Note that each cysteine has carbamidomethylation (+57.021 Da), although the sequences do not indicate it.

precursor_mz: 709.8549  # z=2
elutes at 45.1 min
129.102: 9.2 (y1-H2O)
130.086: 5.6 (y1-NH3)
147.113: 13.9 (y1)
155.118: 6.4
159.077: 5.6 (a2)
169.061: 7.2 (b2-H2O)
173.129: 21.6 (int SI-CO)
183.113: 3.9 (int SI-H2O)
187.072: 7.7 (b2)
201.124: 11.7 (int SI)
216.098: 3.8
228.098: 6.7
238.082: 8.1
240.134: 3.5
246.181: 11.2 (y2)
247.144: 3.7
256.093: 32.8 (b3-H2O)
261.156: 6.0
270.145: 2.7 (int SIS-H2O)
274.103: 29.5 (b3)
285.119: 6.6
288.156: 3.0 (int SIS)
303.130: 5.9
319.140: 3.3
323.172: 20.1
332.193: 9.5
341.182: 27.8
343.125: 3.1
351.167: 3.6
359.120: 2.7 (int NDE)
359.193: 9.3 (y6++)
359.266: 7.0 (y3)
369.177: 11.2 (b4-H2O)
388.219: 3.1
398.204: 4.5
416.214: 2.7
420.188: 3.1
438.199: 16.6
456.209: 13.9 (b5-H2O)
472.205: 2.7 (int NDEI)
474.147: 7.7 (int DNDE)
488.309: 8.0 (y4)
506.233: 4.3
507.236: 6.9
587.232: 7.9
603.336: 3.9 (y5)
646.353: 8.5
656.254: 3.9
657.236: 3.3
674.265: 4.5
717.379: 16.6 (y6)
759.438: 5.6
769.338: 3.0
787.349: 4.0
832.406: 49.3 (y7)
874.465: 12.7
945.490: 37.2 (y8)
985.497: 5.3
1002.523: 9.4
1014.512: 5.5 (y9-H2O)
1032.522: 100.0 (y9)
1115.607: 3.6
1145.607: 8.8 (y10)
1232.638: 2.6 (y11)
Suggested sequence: EGSISLDNDEIVK [99%]
Mods: none; Mass error: +1.1 ppm; Explained intensity: 66%; Backbone bonds with an ion: 11 of 12; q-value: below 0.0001; Protein's organism: Sulfurospirillum multivorans; Order not fixed by the main ion series: E1-G2

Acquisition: Species listed for the study: Sulfurospirillum multivorans and Sulfurospirillum cavolei NBRC 109482. The sample: material: cells; extract: crude extract, short SDS gel cleanup. Proteins were proteolysed with trypsin. These are HCD spectra acquired on Orbitrap Fusion.